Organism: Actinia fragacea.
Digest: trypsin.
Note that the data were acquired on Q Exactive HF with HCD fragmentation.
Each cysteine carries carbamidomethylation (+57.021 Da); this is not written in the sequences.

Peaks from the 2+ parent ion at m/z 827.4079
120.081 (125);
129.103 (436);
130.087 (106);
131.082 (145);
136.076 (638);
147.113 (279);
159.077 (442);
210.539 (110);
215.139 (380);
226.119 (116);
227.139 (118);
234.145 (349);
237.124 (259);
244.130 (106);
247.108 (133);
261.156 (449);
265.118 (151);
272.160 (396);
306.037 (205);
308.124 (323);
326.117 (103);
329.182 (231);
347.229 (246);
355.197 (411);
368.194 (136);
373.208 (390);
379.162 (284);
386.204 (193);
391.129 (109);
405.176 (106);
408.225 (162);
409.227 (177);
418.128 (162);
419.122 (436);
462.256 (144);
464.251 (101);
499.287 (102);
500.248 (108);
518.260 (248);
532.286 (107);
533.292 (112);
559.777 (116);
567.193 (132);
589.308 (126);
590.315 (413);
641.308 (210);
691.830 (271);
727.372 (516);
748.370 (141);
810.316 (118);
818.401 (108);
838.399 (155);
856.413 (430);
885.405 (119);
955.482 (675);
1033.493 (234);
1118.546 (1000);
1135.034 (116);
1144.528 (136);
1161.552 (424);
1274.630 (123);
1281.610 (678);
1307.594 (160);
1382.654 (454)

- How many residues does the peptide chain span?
  Residues: 15.

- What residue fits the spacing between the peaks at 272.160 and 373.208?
  Here the gap is 101.048, a match for threonine (T) with its residue mass of 101.048.

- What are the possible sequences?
  SALTYYVEHGADLSK - 99%

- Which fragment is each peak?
  m/z 129.103: y1-H2O
m/z 130.087: y1-NH3
m/z 131.082: a2
m/z 136.076: Y immonium
m/z 147.113: y1
m/z 159.077: b2
m/z 215.139: LT internal
m/z 234.145: y2
m/z 237.124: TY-CO internal
m/z 247.108: TY-H2O internal
m/z 265.118: TY internal
m/z 272.160: b3
m/z 347.229: y3
m/z 355.197: b4-H2O
m/z 373.208: b4
m/z 462.256: y4
m/z 518.260: b5-H2O
m/z 533.292: y5
m/z 559.777: y10++
m/z 590.315: y6
m/z 641.308: y11++
m/z 691.830: y12++
m/z 727.372: y7
m/z 748.370: y13++
m/z 818.401: precursor-H2O++
m/z 838.399: y8-H2O
m/z 856.413: y8
m/z 955.482: y9
m/z 1118.546: y10
m/z 1281.610: y11
m/z 1307.594: b12
m/z 1382.654: y12

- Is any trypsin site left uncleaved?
  It has none.

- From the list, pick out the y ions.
  y1, y2, y3, y4, y5, y6, y7, y8, y9, y10, y11, y12 and y13.